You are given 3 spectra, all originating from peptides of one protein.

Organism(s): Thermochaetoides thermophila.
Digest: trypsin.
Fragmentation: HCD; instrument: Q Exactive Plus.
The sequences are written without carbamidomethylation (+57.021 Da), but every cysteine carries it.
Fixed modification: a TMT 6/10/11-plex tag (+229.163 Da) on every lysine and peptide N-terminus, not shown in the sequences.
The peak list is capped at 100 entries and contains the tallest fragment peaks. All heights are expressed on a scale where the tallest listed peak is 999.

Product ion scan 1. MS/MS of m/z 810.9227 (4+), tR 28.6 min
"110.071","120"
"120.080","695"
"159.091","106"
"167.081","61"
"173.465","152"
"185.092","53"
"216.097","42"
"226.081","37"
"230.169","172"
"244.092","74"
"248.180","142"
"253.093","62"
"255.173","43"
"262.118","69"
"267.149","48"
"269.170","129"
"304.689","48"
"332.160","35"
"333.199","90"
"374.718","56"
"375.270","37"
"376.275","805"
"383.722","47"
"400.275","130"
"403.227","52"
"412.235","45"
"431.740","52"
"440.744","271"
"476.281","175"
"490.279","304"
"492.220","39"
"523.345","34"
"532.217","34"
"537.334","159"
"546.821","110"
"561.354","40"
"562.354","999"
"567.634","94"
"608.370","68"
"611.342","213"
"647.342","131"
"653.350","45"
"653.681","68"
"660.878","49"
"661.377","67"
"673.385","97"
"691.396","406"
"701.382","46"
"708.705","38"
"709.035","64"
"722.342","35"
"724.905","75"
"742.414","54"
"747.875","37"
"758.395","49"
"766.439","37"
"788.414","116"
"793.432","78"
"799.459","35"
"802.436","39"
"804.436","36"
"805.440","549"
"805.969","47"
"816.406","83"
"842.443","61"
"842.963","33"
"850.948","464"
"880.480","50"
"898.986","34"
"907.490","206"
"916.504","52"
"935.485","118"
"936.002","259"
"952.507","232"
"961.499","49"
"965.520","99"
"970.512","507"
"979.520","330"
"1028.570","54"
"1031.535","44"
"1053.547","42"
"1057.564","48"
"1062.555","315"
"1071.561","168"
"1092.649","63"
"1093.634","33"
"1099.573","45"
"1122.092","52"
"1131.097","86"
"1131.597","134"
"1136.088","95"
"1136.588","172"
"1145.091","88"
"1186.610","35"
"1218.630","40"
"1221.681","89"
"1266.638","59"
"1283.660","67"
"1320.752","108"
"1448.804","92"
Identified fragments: {"562.354": "y2+", "376.275": "y1+", "120.080": "immonium F", "805.440": "y4+", "970.512": "b18-H2O++", "850.948": "b15++", "691.396": "y3+", "979.520": "b18++", "1062.555": "b20-H2O++", "490.279": "b9++", "440.744": "b8++", "936.002": "b17++", "952.507": "y5+", "611.342": "b11++", "907.490": "b16++", "230.169": "tag ion", "1136.588": "b21-NH3++", "1071.561": "b20++", "537.334": "b3+", "400.275": "b2+", "269.170": "b3++", "110.071": "immonium H", "935.485": "y5-NH3+", "788.414": "y4-NH3+", "546.821": "b10++", "1320.752": "b12+", "159.091": "immonium W", "673.385": "y3-H2O+", "1136.088": "b21-H2O++", "567.634": "b15+++", "1448.804": "b13+", "333.199": "b5++", "1221.681": "b11+", "1145.091": "b21++", "793.432": "b14++", "724.905": "b13++", "244.092": "NE internal", "262.118": "FN internal", "653.681": "b18+++ isotope", "608.370": "b4+", "1283.660": "y8+", "661.377": "b12++ isotope", "253.093": "HD internal", "167.081": "SP-H2O internal", "1266.638": "y8-NH3+", "374.718": "b6-H2O++", "185.092": "SP internal", "431.740": "b8-H2O++", "403.227": "y4++", "880.480": "b8+", "660.878": "b12++", "304.689": "b4++", "383.722": "b6++", "412.235": "b7++", "653.350": "b18+++", "1099.573": "y6+", "216.097": "GTG internal", "1218.630": "b22++", "766.439": "b6+", "226.081": "NE-H2O internal", "1186.610": "y7+", "332.160": "PSF internal"}
Call: GLHAGTGGVIEVQHDLGSPSFFNEWK (0.99)

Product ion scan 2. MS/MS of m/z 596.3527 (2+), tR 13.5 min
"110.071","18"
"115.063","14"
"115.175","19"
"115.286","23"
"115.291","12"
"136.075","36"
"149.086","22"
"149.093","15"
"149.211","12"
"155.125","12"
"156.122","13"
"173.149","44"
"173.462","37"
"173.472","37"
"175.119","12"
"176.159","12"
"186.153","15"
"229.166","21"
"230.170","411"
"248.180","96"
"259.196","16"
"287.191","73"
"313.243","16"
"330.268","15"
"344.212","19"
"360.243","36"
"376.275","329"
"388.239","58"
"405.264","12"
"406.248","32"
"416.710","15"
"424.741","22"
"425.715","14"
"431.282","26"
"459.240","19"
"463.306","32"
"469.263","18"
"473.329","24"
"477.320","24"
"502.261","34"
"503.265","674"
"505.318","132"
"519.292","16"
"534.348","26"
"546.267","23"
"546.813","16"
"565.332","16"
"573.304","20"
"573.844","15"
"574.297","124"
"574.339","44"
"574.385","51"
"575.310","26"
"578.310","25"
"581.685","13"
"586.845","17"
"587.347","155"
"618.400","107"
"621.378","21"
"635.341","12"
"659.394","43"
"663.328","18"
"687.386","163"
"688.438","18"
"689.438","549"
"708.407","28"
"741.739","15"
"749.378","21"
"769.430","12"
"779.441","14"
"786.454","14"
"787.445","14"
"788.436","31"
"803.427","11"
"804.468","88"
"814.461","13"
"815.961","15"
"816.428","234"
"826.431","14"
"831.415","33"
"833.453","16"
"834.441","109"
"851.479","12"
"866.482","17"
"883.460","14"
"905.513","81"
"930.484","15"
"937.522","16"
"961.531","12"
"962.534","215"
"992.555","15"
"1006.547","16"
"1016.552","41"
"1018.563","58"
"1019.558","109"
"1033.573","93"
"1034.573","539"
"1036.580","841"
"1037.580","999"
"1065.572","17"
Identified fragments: {"503.265": "b3+", "689.438": "y4+", "230.170": "tag ion", "376.275": "y1+", "816.428": "b6+", "687.386": "b5+", "587.347": "parent-H2O++", "505.318": "y2+", "574.297": "b4+", "618.400": "y3+", "804.468": "y5+", "905.513": "y6+", "287.191": "b1+", "388.239": "b2+", "659.394": "a5+", "360.243": "a2+", "788.436": "a6+", "259.196": "a1+", "786.454": "y5-H2O+", "787.445": "y5-NH3+"}
Call: GTDALEK (0.99)

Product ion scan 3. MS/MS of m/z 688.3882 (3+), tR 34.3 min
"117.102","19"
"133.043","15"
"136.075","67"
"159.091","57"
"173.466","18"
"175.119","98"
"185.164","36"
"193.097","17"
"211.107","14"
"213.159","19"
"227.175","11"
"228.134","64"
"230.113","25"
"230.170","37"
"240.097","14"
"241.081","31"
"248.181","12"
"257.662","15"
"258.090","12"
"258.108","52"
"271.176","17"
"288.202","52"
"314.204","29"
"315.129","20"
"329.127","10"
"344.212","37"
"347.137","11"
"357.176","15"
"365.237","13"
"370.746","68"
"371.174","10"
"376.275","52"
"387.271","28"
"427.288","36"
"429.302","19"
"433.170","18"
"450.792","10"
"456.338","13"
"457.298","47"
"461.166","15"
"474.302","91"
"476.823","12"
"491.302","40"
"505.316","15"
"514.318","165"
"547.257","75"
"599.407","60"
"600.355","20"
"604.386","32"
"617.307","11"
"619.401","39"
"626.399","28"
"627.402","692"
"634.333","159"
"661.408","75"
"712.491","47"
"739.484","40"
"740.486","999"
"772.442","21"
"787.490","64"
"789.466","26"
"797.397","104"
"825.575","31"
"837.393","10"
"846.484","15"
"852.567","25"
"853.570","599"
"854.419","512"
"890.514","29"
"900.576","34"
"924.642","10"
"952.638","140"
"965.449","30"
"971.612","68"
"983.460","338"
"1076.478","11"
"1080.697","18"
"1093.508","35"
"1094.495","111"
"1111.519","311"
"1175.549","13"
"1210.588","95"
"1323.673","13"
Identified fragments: {"740.486": "b5+", "627.402": "b4+", "853.570": "b6+", "854.419": "y7+", "983.460": "y8+", "1111.519": "y9+", "514.318": "b3+", "634.333": "y5+", "952.638": "b7+", "1094.495": "y9-NH3+", "797.397": "y6+", "175.119": "y1+", "1210.588": "y10+", "474.302": "y4+", "547.257": "y9-H2O++", "136.075": "immonium Y", "228.134": "VQ internal", "599.407": "a4+", "258.108": "QE internal", "288.202": "y2+", "712.491": "a5+", "457.298": "b2+", "344.212": "b1+", "230.170": "tag ion", "185.164": "LV-CO internal", "1093.508": "y9-H2O+", "825.575": "a6+", "965.449": "y8-H2O+", "387.271": "y3+", "230.113": "QE-CO internal", "315.129": "QEG internal", "213.159": "LV internal", "429.302": "a2+", "1080.697": "b8+", "271.176": "y2-NH3+", "357.176": "VQE internal", "133.043": "immonium C(cam)", "240.097": "QE-H2O internal", "1323.673": "y11+", "347.137": "CSV internal", "617.307": "y5-NH3+", "227.175": "LL internal", "924.642": "a7+", "837.393": "y7-NH3+", "329.127": "CSV-H2O internal"}
Call: NIGLLLVQEGYCSVIR (0.99)

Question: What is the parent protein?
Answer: Probable endonuclease LCL3 (CTHT_0013430, G0S1F7, Chaetomium thermophilum).

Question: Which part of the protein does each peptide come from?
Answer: GLHAGTGGVIEVQHDLGSPSFFNEWK (138-163), NIGLLLVQEGYCSVIR (406-421), GTDALEK (670-676).

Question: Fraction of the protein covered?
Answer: Residue count: 49 covered of 885 total (6%).